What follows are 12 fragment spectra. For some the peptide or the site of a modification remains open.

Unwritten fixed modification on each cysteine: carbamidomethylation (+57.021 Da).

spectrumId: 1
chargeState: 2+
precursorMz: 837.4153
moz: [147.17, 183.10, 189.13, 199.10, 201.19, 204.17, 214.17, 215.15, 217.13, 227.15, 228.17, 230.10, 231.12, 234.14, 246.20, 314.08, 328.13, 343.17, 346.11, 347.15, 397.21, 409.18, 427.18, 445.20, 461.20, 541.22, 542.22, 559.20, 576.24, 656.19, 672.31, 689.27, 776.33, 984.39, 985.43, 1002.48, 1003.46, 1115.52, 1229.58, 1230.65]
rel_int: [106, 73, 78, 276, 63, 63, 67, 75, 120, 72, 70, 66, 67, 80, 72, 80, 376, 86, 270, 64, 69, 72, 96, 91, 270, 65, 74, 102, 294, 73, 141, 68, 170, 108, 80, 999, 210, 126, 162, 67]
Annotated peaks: 147.17 -> y1 | 246.20 -> y2 | 461.20 -> y4 | 576.24 -> y5 | 689.27 -> y6 | 776.33 -> y7 | 1002.48 -> y9 | 1115.52 -> y10 | 1229.58 -> y11 | 217.13 -> b2 | 346.11 -> b3 | 445.20 -> b4 | 559.20 -> b5 | 672.31 -> b6 | 984.39 -> y9-18 | 199.10 -> b2-18 | 328.13 -> b3-18 | 427.18 -> b4-18 | 541.22 -> b5-18 | 542.22 -> b5-17 | 189.13 -> a2 | 1003.46 -> y9+i | 1230.65 -> y11+i
Interpretation: DTEVNLPESLN(deam)NTVK
Assignment confidence: fairly high, 95%
Not ruled out: DTEVNLPESLNN(deam)TVK, very low, 5%
Too few site-determining ions to place the modification firmly.
Formula: C70H116N18O29

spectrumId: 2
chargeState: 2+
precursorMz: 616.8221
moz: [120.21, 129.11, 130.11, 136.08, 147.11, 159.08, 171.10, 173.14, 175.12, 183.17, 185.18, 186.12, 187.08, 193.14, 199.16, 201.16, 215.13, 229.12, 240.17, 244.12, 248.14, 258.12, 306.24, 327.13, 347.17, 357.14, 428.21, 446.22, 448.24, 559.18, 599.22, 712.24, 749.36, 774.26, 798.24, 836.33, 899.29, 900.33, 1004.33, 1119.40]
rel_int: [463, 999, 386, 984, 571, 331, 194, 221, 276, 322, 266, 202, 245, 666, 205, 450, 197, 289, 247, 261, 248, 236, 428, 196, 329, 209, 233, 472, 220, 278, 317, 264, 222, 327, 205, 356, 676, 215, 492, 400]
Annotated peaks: 147.11 -> y1 | 347.17 -> y3 | 446.22 -> y4 | 559.18 -> y5 | 774.26 -> y7 | 1004.33 -> y9 | 1119.40 -> y10 | 229.12 -> b2 | 129.11 -> y1-18 | 428.21 -> y4-18 | 327.13 -> b3-17 | 201.16 -> a2
Interpretation: LDN(deam)DSQIVSLK
Assignment confidence: fairly high, 95%
Formula: C52H89N13O21

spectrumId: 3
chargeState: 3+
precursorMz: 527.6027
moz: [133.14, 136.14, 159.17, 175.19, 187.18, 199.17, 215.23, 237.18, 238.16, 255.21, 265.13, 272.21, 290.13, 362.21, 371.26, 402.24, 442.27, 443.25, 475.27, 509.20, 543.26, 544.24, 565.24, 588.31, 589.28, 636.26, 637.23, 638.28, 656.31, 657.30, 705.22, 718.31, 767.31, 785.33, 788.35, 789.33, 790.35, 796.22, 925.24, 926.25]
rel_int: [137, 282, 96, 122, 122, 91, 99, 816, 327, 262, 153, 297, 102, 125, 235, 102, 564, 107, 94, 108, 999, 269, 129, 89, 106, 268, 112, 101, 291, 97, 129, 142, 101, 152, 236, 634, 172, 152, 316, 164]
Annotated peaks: 175.19 -> y1 | 272.21 -> y2 | 371.26 -> y3 | 442.27 -> y4 | 543.26 -> y5 | 656.31 -> y6 | 785.33 -> y7 | 509.20 -> y9(2+) | 402.24 -> b3 | 565.24 -> b4 | 636.26 -> b5 | 796.22 -> b6 | 925.24 -> b7 | 136.14 -> imm(Y) | 443.25 -> y4+i | 544.24 -> y5+i | 637.23 -> b5+i | 657.30 -> y6+i | 926.25 -> b7+i
Interpretation: KCIYACELTAVPR
Assignment confidence: high, 99%
Formula: C68H113N19O20S2

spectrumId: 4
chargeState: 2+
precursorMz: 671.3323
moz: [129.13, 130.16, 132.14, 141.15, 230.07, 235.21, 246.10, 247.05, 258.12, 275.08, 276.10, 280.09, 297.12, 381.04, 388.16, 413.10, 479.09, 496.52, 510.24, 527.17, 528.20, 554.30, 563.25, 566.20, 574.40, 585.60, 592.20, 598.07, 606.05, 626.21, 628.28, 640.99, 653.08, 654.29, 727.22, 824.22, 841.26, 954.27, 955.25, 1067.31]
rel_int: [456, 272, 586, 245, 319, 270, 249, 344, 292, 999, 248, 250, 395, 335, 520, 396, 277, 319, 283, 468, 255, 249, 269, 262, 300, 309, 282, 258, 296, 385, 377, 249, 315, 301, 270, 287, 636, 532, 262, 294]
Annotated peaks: 413.10 -> y3 | 527.17 -> y4 | 626.21 -> y5 | 727.22 -> y6 | 841.26 -> y7 | 954.27 -> y8 | 1067.31 -> y9 | 275.08 -> b2 | 388.16 -> b3 | 129.13 -> y1-18 | 510.24 -> y4-17 | 824.22 -> y7-17 | 598.07 -> b5-17 | 247.05 -> a2 | 258.12 -> y2-18 or b2-17 | 955.25 -> y8+i
Interpretation: NCLINTVNHEK
Assignment confidence: high, 99%
Formula: C55H92N18O19S

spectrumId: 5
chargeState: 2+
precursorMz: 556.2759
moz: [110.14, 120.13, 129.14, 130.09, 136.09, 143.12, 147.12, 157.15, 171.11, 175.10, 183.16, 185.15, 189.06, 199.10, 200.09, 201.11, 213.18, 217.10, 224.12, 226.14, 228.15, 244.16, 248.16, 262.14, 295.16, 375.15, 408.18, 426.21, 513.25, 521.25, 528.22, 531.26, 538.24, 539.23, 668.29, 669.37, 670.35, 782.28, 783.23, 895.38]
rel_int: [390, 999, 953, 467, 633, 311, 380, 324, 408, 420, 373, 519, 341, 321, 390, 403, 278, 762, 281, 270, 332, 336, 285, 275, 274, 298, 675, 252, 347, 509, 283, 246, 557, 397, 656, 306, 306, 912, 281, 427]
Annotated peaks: 147.12 -> y1 | 248.16 -> y2 | 408.18 -> y3 | 521.25 -> y4 | 668.29 -> y5 | 782.28 -> y6 | 895.38 -> y7 | 217.10 -> b2 | 129.14 -> y1-18 | 199.10 -> b2-18 | 426.21 -> b4-18 | 189.06 -> a2 | 120.13 -> imm(F) | 669.37 -> y5+i | 783.23 -> y6+i
Interpretation: TDINFICTK
Assignment confidence: high, 99%
Formula: C48H78N12O16S

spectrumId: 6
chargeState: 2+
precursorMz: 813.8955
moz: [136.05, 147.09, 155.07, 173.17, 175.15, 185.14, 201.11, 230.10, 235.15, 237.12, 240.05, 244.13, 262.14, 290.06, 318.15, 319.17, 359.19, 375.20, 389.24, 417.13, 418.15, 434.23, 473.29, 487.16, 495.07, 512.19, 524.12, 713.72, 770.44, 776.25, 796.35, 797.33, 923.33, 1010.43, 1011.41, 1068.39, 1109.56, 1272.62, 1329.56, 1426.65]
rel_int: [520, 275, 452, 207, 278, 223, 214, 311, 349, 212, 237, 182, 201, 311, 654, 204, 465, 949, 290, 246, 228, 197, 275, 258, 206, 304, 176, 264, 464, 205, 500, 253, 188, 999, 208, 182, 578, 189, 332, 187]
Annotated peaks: 147.09 -> y1 | 262.14 -> y2 | 359.19 -> y3 | 487.16 -> y4 | 776.25 -> y6 | 923.33 -> y7 | 1010.43 -> y8 | 1109.56 -> y9 | 1272.62 -> y10 | 1329.56 -> y11 | 1426.65 -> y12 | 713.72 -> y12(2+) | 201.11 -> b2 | 244.13 -> y2-18 | 173.17 -> a2 | 136.05 -> imm(Y)
Interpretation: ISPGYVSFCEKPDK
Assignment confidence: high, 99%
Formula: C73H111N17O23S

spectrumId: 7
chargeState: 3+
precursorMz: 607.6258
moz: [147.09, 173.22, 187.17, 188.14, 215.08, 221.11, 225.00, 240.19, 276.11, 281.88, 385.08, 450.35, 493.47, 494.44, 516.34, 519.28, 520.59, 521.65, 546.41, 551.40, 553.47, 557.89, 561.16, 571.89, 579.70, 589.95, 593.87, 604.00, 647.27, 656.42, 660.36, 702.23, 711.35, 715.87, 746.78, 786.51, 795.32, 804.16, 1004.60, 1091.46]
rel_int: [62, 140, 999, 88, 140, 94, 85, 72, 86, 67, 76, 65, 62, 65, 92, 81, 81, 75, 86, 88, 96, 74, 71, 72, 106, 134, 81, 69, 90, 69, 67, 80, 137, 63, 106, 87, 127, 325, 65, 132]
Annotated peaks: 147.09 -> y1 | 276.11 -> y2 | 519.28 -> y4 | 647.27 -> y5 | 1004.60 -> y8 | 1091.46 -> y9 | 546.41 -> y9(2+) | 604.00 -> y10(2+) | 711.35 -> y12(2+) | 746.78 -> y13(2+) | 804.16 -> y14(2+) | 215.08 -> b2 | 187.17 -> a2 | 795.32 -> y14-17(2+) or y14-18(2+)
Interpretation: TLNATNN(deam)STQQKNEEK
Assignment confidence: medium, 70%
Not ruled out: TLNATN(deam)NSTQQKNEEK, very low, 25%
Too few site-determining ions to place the modification firmly.

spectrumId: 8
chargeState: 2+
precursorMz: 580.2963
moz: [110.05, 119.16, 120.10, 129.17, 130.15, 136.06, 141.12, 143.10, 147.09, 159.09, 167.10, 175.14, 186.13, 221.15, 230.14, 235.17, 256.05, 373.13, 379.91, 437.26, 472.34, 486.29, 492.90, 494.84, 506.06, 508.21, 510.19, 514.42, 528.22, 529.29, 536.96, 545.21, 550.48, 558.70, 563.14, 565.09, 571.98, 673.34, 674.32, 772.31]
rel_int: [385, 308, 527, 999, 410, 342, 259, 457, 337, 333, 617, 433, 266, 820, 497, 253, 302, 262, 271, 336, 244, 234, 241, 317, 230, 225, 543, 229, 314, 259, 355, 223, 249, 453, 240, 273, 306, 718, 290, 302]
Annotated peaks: 175.14 -> y1 | 373.13 -> y3 | 510.19 -> y4 | 673.34 -> y5 | 772.31 -> y6 | 159.09 -> b2 | 141.12 -> b2-18 | 256.05 -> b3-18 or y2-18 | 110.05 -> imm(H) | 136.06 -> imm(Y) | 674.32 -> y5+i
Interpretation: TGN(deam)NVYHVVR
Assignment confidence: medium, 70%
Not ruled out: TGNN(deam)VYHVVR, very low, 30%
Too few site-determining ions to place the modification firmly.

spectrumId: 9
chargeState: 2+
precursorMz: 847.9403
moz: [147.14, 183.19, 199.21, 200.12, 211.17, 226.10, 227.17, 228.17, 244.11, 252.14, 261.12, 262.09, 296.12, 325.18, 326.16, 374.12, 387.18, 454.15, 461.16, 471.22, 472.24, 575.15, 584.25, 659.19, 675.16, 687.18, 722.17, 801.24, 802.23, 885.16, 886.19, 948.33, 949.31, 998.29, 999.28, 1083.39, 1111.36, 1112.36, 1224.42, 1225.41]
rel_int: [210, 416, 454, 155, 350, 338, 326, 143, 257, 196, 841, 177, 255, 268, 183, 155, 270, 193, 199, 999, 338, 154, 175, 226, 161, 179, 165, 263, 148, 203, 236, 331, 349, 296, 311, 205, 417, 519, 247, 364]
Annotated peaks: 147.14 -> y1 | 261.12 -> y2 | 374.12 -> y3 | 471.22 -> y4 | 584.25 -> y5 | 387.18 -> b3 | 687.18 -> b5 | 801.24 -> b6 | 948.33 -> b7 | 1111.36 -> b8 | 1224.42 -> b9 | 244.11 -> y2-17 | 454.15 -> y4-17 | 199.21 -> a2 | 659.19 -> a5 | 1083.39 -> a8 | 472.24 -> y4+i | 802.23 -> b6+i
Interpretation: IICYHNFYLPLNK
Assignment confidence: high, 99%
Formula: C81H119N19O19S

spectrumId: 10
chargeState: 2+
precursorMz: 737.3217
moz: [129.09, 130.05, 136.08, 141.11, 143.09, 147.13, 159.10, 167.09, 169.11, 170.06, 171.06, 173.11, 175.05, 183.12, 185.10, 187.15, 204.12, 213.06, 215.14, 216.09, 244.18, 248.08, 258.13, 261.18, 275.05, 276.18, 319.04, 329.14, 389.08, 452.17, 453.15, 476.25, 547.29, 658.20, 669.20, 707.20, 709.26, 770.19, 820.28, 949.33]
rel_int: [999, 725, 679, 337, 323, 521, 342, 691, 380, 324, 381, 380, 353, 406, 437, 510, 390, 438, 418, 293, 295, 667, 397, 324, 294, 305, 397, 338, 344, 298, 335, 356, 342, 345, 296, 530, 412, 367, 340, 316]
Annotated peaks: 147.13 -> y1 | 276.18 -> y2 | 389.08 -> y3 | 476.25 -> y4 | 547.29 -> y5 | 707.20 -> y6 | 820.28 -> y7 | 949.33 -> y8 | 248.08 -> b2 | 129.09 -> y1-18 | 136.08 -> imm(Y)
Interpretation: SCNYEICASLEK
Assignment confidence: high, 99%
Formula: C60H96N16O23S2

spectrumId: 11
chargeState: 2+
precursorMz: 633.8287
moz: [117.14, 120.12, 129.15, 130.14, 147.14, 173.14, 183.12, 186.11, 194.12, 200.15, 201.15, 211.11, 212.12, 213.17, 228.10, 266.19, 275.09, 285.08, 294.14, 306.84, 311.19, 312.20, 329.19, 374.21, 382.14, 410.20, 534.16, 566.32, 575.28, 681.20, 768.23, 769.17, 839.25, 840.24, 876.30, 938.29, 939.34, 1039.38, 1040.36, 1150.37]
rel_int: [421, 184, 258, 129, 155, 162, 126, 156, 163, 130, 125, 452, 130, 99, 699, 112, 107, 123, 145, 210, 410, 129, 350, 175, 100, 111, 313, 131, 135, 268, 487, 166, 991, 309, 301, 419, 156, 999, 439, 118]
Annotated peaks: 147.14 -> y1 | 374.21 -> y3 | 534.16 -> y4 | 681.20 -> y5 | 768.23 -> y6 | 839.25 -> y7 | 938.29 -> y8 | 1039.38 -> y9 | 228.10 -> b2 | 329.19 -> b3 | 1150.37 -> y10-17 | 575.28 -> y10-18(2+) | 211.11 -> b2-17 | 311.19 -> b3-18 | 410.20 -> b4-18 | 876.30 -> b8-17 | 200.15 -> a2 | 120.12 -> imm(F) | 769.17 -> y6+i | 840.24 -> y7+i | 939.34 -> y8+i | 1040.36 -> y9+i
Interpretation: VQTVASFCNIK
Assignment confidence: high, 99%
Formula: C55H91N15O17S

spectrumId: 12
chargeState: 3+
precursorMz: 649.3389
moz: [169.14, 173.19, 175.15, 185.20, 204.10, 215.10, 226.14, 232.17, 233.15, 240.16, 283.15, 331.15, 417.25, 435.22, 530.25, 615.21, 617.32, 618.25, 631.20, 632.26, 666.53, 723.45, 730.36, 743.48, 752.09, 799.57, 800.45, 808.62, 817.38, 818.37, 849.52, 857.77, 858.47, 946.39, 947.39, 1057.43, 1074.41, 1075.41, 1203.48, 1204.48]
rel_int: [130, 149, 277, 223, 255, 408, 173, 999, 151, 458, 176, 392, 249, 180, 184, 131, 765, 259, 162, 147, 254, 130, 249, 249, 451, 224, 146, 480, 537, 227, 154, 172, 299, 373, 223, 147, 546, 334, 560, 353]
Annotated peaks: 175.15 -> y1 | 417.25 -> y3 | 530.25 -> y4 | 617.32 -> y5 | 730.36 -> y6 | 817.38 -> y7 | 946.39 -> y8 | 1074.41 -> y9 | 1203.48 -> y10 | 666.53 -> y11(2+) | 723.45 -> y12(2+) | 752.09 -> y13(2+) | 808.62 -> y14(2+) | 857.77 -> y15(2+) | 232.17 -> b2 | 331.15 -> b3 | 615.21 -> b6 | 1057.43 -> y9-17 | 204.10 -> a2 | 799.57 -> y14-18(2+) or y7-18 | 618.25 -> y5+i | 818.37 -> y7+i | 947.39 -> y8+i | 1075.41 -> y9+i | 1204.48 -> y10+i
Interpretation: ACVIGNKEQESISILER
Assignment confidence: high, 99%
Formula: C81H140N24O29S

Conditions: The biological source of the sample is Plasmodium berghei anka. MS2 resolution: low (0.5 m/z tolerance).